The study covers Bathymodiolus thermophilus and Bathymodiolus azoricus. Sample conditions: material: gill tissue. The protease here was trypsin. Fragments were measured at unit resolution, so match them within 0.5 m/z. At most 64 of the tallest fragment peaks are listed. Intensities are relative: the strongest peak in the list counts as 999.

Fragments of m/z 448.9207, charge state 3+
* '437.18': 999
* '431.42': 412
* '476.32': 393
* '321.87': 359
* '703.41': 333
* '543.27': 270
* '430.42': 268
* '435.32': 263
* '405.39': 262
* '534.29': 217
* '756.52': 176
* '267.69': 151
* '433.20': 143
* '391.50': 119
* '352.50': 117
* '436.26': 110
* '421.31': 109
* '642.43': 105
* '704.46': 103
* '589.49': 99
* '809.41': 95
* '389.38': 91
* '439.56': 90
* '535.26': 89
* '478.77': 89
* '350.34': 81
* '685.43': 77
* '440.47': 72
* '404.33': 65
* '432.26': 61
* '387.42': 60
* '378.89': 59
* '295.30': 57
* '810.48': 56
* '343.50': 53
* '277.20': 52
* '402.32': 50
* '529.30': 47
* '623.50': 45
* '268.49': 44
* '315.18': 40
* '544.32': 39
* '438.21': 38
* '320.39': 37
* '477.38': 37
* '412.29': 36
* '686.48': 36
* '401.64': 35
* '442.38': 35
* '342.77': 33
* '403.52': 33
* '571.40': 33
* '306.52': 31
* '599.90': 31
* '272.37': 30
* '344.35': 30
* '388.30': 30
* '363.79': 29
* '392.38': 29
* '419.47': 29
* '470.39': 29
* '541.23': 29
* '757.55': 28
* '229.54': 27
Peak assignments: 389.38 [y3], 476.32 [y4], 589.49 [y5], 703.41 [y6], 352.50 [y6(2+)], 430.42 [b4], 543.27 [b5], 642.43 [b6], 321.87 [b6(2+)], 756.52 [b7], 435.32 [b8(2+)], 478.77 [b9(2+)], 571.40 [y5-H2O], 412.29 [b4-H2O], 477.38 [y4 M+1], 544.32 [b5 M+1], 704.46 [y6 M+1], 757.55 [b7 M+1]
Best match: IDSNIVNLSTIR
Reliability: 0.99
PTMs: none; Elemental formula: C57H101N17O20; Error: -0.5 ppm; Backbone bonds with an ion: 6 of 11; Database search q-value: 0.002; Neutral mass: 1343.740 Da